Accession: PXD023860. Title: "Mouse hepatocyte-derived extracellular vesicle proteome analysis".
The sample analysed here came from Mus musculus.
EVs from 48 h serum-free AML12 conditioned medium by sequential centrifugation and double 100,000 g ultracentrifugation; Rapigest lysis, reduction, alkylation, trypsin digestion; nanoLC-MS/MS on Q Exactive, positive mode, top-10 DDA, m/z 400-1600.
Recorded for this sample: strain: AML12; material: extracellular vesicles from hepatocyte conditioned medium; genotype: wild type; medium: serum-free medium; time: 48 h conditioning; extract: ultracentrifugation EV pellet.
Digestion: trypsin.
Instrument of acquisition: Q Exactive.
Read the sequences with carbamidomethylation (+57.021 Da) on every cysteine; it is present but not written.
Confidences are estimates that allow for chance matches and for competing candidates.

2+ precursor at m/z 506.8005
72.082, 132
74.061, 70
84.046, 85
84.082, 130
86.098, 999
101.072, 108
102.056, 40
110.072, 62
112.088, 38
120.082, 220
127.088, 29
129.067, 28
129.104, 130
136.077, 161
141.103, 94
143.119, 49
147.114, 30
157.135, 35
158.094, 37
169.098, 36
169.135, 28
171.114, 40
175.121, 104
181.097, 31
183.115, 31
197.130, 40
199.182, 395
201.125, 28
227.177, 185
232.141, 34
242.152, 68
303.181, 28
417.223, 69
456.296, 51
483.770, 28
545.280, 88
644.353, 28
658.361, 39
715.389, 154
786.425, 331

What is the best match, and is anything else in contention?
LLAGLQNAGR
How sure: almost certain, 99%
Other contenders: none close

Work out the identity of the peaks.
86.098 imm(L/I)
199.182 a2
786.425 y8
227.177 b2
715.389 y7
101.072 imm(Q)
175.121 y1
545.280 y5
84.046 imm(Q-NH3)
417.223 y4
242.152 int(LQ)
143.119 int(GL-CO)
171.114 int(GL)
658.361 y6
112.088 imm(R-NH3)
158.094 y1-NH3
232.141 y2
129.067 int(AG)
303.181 y3

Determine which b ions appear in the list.
b2.

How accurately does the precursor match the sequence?
The m/z calculates to 506.7985, so the error is +3.9 ppm.

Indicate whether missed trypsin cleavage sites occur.
Missed sites: 0.

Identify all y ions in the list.
y1, y2, y3, y4, y5, y6, y7 and y8.